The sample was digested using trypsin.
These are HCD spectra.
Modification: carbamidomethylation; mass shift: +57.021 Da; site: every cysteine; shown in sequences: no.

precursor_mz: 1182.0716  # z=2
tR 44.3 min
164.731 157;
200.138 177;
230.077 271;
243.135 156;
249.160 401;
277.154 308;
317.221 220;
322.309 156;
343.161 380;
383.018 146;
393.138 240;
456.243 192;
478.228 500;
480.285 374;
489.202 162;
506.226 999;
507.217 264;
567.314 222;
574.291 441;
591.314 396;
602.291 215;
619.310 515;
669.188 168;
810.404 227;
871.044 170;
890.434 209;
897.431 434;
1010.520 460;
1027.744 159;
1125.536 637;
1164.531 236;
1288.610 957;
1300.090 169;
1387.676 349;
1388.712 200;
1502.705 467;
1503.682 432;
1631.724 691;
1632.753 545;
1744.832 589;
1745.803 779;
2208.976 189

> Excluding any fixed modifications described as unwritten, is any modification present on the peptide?
None.

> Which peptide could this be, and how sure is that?
1. IYDNILEDVYDLSNESYGIK, probability 0.99

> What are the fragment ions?
506.226 b4, 1288.610 y11, 1631.724 y14, 1125.536 y10, 1744.832 y15, 619.310 b5, 478.228 a4, 1502.705 y13, 1010.520 y9, 897.431 y8, 249.160 a2, 591.314 a5, 343.161 DNI internal, 480.285 y4, 1387.676 y12, 277.154 b2, 230.077 DN internal, 393.138 YDN internal, 810.404 y7, 567.314 y5, 317.221 y3, 602.291 b5-NH3, 456.243 DNIL internal, 489.202 b4-NH3, 243.135 LE internal

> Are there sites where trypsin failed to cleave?
Count: 0.

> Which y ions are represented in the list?
y3, y4, y5, y7, y8, y9, y10, y11, y12, y13, y14 and y15.